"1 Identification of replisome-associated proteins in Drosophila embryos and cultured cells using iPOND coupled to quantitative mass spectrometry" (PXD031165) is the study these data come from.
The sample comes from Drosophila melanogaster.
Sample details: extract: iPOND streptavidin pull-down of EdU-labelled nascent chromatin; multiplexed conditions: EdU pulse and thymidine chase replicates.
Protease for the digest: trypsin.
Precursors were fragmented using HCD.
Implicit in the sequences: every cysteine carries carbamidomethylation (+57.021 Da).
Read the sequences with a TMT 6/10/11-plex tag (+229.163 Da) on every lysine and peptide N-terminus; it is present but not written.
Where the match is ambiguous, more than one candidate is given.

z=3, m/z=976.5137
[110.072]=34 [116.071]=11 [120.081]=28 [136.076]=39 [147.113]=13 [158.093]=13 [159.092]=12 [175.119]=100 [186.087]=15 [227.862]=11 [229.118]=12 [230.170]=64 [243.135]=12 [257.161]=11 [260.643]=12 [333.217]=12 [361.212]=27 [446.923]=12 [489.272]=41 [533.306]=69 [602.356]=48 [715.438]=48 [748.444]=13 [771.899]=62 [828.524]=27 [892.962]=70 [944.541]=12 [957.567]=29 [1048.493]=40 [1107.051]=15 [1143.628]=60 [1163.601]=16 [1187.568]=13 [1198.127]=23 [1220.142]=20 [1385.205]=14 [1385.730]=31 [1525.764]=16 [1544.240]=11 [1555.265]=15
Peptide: MQLLLEADIEPLQRPSSEDTSAVR (good)
Modifications: only the fixed ones
Molecular formula: C122[13C]4H212N33[15N]O43S
Calculated mass: 2926.5273 Da
Precursor error: -2.7 ppm
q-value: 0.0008
Protein: Holocarboxylase synthetase, isoform C (Hcs, A0A0B4LGM5)
Order taken from the database: A7-D8, I9-E10, P11-R14, P15-D19, T20-V23
Explained peaks: 158.093 y1-NH3; 175.119 y1; 229.118 internal DI; 230.170 intact tag; 243.135 internal LE; 257.161 y2-NH3; 333.217 a1; 361.212 b1; 489.272 b2; 533.306 y5; 602.356 b3; 715.438 b4; 771.899 y14(2+); 828.524 b5; 892.962 y16(2+); 957.567 b6; 1048.493 y10; 1107.051 y20(2+); 1143.628 b8; 1163.601 y21(2+); 1187.568 y11-NH3; 1198.127 b19(2+); 1220.142 y22(2+); 1525.764 y14-NH3